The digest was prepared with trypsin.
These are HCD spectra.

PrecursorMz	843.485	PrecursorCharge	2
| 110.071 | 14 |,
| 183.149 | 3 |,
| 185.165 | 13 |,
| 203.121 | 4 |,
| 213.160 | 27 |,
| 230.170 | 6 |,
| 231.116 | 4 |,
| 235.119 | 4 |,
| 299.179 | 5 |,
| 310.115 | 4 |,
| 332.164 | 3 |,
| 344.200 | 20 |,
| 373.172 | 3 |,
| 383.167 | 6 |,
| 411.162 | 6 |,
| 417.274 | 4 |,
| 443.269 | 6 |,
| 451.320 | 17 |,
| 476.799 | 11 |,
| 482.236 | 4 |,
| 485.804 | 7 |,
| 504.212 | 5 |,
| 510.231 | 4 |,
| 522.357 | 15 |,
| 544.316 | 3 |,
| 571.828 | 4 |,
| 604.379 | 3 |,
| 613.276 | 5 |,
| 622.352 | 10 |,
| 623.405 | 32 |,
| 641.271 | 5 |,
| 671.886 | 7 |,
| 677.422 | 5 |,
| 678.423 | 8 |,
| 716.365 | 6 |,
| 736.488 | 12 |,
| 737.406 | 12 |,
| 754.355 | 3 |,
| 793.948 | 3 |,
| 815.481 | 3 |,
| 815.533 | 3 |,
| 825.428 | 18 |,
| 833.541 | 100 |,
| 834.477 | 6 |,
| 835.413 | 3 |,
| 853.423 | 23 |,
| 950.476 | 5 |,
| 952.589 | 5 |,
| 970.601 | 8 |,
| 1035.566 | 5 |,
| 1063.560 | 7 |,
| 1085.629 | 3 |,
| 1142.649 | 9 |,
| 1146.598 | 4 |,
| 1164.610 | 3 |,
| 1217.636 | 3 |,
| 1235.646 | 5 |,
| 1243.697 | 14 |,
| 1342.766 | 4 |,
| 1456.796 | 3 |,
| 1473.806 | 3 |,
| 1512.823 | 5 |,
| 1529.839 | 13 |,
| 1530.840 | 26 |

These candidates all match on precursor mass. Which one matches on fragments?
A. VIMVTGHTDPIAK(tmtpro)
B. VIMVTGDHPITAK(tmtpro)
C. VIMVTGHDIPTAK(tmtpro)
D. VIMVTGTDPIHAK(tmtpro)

(B)

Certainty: 99%
Marked peaks: 451.320 y1 | 522.357 y2 | 623.405 y3 | 736.488 y4 | 833.541 y5 | 970.601 y6 | 485.804 y6++ | 1085.629 y7 | 1142.649 y8 | 571.828 y8++ | 1243.697 y9 | 622.352 y9++ | 1342.766 y10 | 671.886 y10++ | 1473.806 y11 | 737.406 y11++ | 793.948 y12++ | 213.160 b2 | 344.200 b3 | 443.269 b4 | 544.316 b5 | 716.365 b7 | 853.423 b8 | 950.476 b9 | 1063.560 b10 | 1164.610 b11 | 1235.646 b12 | 815.533 y5-H2O | 952.589 y6-H2O | 476.799 y6-H2O++ | 835.413 b8-H2O | 1146.598 b11-H2O | 1217.636 b12-H2O | 185.165 a2 | 825.428 a8 | 1035.566 a10 | 834.477 precursor-H2O++ | 203.121 internal MV-CO | 231.116 internal MV | 235.119 internal HP | 310.115 internal GDH | 332.164 internal MVT | 373.172 internal VTGD | 411.162 internal TGDH | 110.071 H immonium